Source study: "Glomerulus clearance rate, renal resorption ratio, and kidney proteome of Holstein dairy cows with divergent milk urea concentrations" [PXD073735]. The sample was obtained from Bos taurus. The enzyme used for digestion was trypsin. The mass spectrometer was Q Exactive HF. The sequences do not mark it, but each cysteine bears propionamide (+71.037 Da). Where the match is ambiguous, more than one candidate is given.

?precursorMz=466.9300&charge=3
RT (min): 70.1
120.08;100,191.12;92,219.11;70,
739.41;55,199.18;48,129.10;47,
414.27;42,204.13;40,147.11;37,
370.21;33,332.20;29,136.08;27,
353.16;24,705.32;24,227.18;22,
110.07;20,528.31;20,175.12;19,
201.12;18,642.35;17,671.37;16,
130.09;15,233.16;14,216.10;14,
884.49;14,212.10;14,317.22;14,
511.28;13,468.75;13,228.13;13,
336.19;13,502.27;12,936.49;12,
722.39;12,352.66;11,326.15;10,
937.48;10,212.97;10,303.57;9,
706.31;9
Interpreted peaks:
mz,ion
147.11,y1
204.13,y2
317.22,y3
414.27,y4
528.31,y5
642.35,y6
739.41,y7
370.21,y7^2+
219.11,b2
332.20,b3
129.10,y1-H2O
130.09,y1-NH3
722.39,y7-NH3
936.49,y9-H2O
937.48,y9-NH3
468.75,y9-H2O^2+
191.12,a2
199.18,internal IL-CO
212.10,internal PN
216.10,internal NT
227.18,internal IL
228.13,internal LN
326.15,internal PNN
120.08,Imm-F
Rank 1: AFILNTPNNPLGK
Certainty: confident
Modified residues: none
Theoretical neutral mass: 1397.7667 Da
Share of listed intensity explained: 76%
Cleavages seen: 9 of 12
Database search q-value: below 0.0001
Neutral mass: 1397.768 Da
Residues the ladder does not order: A1-F2, L4-T6